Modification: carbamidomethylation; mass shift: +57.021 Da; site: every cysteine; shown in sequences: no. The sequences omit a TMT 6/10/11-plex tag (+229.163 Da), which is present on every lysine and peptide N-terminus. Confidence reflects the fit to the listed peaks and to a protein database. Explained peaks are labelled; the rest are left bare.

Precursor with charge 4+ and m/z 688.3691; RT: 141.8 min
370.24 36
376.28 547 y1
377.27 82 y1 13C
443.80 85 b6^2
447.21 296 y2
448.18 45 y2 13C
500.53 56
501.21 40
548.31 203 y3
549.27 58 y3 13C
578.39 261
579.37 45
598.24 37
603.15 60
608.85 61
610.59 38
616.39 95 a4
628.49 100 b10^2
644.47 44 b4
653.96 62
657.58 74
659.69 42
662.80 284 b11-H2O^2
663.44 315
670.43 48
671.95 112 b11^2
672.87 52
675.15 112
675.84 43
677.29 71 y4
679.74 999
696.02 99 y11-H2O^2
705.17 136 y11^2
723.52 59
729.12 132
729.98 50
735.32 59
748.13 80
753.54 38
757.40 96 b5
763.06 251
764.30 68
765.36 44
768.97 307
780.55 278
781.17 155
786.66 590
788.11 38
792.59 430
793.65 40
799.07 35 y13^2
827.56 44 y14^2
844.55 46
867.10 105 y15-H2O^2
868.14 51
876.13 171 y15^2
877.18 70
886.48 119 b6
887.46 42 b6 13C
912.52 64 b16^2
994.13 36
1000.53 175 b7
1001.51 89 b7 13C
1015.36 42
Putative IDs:
1. VDISLENPGTSPALEAYSETAK [99%]
PTMs: only the fixed ones
Molecular formula: C115[13C]8H198N26[15N]2O42
Precursor mass error: +1.7 ppm
Share of listed intensity explained: 38%
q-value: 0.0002

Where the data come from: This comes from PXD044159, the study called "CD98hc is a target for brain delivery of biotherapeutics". The sample derives from Homo sapiens. Protein digestion was performed with trypsin. The peptide ions were fragmented by CID; the mass spectrometer was Orbitrap Fusion. Fragments were measured at unit resolution, so match them within 0.5 m/z.